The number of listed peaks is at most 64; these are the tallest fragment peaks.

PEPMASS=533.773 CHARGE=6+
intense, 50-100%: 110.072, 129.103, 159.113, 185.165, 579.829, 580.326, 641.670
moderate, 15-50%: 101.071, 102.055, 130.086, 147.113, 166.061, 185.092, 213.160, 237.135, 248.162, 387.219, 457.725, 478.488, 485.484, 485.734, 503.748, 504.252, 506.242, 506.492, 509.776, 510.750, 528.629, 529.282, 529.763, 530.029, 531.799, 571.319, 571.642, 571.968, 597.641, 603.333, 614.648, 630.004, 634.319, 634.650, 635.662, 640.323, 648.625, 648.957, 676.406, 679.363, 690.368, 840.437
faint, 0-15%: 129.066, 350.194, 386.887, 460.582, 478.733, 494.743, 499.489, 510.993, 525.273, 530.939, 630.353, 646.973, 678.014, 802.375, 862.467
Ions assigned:
immonium Q 101.071
immonium E 102.055
immonium H 110.072
y(1)-H2O 129.103
y(1)-NH3 130.086
y(1) 147.113
b(2) 237.135
y(11)^3 387.219
b(9)-H2O^2 494.743
b(9)^2 503.748
b(9)^2 M+1 504.252
parent-NH3^6 530.939
y(10)^2 531.799
y(11)-H2O^2 571.319
y(11)^2 580.326
y(6) 676.406
y(8) 862.467
Candidate peptides:
1. VHTTTHETVVTTHNHNQTPSIN[Deamidated]ASGEKKK [very low, 35%]
2. VHTTTHETVVTTHNHN[Deamidated]QTPSINASGEKKK [very low, 15%]
3. VHTTTHETVVTTHN[Deamidated]HNQTPSINASGEKKK [very low, 15%]
4. VHTTTHETVVTTHNHNQ[Deamidated]TPSINASGEKKK [very low, 5%]
Measured neutral mass: 3196.594 Da

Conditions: The protease here was trypsin. The mass spectrometer used was Orbitrap Exploris 480, with HCD as the fragmentation method.